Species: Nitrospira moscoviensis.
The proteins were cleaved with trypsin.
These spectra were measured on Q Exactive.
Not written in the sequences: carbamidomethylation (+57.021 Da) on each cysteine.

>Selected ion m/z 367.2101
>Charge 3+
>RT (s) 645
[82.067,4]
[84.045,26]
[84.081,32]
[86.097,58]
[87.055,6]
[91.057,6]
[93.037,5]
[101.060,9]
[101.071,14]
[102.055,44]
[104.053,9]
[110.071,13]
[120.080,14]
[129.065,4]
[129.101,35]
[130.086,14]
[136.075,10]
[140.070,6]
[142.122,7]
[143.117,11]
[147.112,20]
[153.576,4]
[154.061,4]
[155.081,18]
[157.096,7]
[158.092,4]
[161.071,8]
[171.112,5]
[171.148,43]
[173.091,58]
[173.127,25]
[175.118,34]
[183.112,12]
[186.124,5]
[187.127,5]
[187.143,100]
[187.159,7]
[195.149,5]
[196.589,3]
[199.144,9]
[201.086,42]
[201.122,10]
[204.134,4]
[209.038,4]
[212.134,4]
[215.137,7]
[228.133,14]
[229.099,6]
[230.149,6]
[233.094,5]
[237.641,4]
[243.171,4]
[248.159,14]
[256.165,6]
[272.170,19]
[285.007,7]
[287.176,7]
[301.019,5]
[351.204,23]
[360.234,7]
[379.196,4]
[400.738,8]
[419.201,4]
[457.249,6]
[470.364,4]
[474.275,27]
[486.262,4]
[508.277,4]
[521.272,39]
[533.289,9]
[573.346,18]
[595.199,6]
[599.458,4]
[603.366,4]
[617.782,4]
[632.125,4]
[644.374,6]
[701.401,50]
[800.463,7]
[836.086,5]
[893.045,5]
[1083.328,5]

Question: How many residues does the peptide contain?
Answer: Peptide length = 11 residues.

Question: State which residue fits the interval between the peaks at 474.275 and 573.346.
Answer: A residue mass of 99.068, that of valine (V), matches the observed gap of 99.071.

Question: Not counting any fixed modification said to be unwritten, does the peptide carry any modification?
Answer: No modification to report.

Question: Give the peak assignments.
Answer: y1 +R 175.118, y3 +GK 360.234, y4 +N 474.275, y4^2+ 237.641, y5 +V 573.346, y5^2+ 287.176, y6 +A 644.374, y7 +G 701.401, y7^2+ 351.204, y8 +V 800.463, y8^2+ 400.738, b2 +AE 201.086, y1-17 158.092, y4-17 457.249, a2 173.091, VGA internal 228.133, VVG internal 256.165, E-18 immonium 84.045, K-17 immonium 84.081, N immonium 87.055, E immonium 102.055

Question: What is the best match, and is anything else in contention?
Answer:
  AEVVGAVNGKR (prob. 0.99)

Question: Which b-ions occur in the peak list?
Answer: b2.

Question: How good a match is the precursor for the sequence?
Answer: theoretical_mz=367.2121; error=-5.5 ppm.

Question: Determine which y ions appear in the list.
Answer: y1, y3, y4, y5, y6, y7 and y8.

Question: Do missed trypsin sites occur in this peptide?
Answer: 1 (after K10).